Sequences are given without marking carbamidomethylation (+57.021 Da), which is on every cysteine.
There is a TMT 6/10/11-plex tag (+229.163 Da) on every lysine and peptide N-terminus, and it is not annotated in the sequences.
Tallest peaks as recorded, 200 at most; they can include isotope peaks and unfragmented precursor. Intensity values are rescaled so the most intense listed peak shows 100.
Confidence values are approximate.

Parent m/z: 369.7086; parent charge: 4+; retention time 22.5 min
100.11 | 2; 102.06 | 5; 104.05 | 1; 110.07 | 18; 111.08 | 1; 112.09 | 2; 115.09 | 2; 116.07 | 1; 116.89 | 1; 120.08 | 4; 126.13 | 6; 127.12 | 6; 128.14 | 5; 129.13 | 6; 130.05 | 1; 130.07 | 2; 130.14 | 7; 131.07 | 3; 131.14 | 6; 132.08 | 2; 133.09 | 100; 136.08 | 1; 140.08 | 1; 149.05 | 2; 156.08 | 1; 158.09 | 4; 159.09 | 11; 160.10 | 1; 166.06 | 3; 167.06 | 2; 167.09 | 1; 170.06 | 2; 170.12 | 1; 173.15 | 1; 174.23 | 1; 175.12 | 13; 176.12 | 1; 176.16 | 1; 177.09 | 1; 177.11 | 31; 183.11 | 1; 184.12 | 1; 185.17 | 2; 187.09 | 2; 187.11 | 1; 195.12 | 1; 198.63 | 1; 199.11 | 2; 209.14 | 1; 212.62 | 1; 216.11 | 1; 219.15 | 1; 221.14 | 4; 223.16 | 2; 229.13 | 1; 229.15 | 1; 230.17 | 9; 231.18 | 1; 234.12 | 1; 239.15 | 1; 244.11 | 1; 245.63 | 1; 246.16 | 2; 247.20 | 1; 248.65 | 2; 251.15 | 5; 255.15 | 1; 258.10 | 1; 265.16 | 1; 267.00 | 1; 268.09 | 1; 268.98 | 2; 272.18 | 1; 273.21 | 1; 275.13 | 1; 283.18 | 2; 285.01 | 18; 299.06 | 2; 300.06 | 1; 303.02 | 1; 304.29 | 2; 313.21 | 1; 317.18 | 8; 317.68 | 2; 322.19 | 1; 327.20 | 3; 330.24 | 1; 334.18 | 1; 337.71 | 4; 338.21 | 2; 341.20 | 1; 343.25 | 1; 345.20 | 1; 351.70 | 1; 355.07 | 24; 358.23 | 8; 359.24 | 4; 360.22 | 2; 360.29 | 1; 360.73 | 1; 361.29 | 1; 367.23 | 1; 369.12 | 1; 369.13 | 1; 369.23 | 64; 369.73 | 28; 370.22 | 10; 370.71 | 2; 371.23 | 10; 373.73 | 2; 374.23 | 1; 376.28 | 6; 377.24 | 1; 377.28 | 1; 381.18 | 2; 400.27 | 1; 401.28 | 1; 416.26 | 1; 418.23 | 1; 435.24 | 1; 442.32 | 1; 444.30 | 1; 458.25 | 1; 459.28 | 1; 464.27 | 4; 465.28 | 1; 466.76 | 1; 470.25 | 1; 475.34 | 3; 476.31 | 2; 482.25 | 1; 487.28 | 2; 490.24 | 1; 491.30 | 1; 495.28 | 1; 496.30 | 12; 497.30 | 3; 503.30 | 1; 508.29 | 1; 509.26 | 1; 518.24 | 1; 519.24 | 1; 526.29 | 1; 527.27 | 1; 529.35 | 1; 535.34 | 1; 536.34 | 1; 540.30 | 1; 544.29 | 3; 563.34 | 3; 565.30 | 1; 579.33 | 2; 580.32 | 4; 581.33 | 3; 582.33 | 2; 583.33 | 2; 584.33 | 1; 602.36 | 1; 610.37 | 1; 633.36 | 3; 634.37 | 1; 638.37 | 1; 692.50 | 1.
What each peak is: 102.06 immonium E, 110.07 immonium H, 111.08 immonium H 13C, 112.09 immonium R-NH3, 126.13 tag reporter, 127.12 tag reporter, 128.14 tag reporter, 129.13 tag reporter, 130.14 tag reporter, 131.14 tag reporter, 158.09 y1-NH3, 159.09 immonium W, 160.10 immonium W 13C, 175.12 y1, 176.12 y1 13C, 229.13 y2-NH3, 230.17 tag ion, 231.18 tag ion 13C, 246.16 y2, 248.65 y4(2+), 317.18 y5(2+), 317.68 y5(2+) 13C, 322.19 int. HLA, 330.24 a1, 358.23 b1, 359.24 y3, 373.73 y6(2+), 374.23 y6(2+) 13C, 458.25 y7-NH3(2+), 459.28 a2, 466.76 y7(2+), 470.25 b2-NH3, 487.28 b2, 495.28 y8(2+), 496.30 y4, 497.30 y4 13C, 526.29 b3-H2O, 544.29 b3, 633.36 y5, 634.37 y5 13C
Hits: {"QEGWIHHLAR": "firm"}
Elemental formula: C64[13C]4H103N20[15N]O16
Calculated monoisotopic mass: 1474.7996 Da
Mass error: +3.8 ppm
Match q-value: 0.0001

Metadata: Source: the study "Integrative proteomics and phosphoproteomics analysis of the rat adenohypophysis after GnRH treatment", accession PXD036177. The sample was prepared from Rattus norvegicus. Proteins were proteolysed with trypsin. MS/MS on Q Exactive HF, fragmentation by HCD.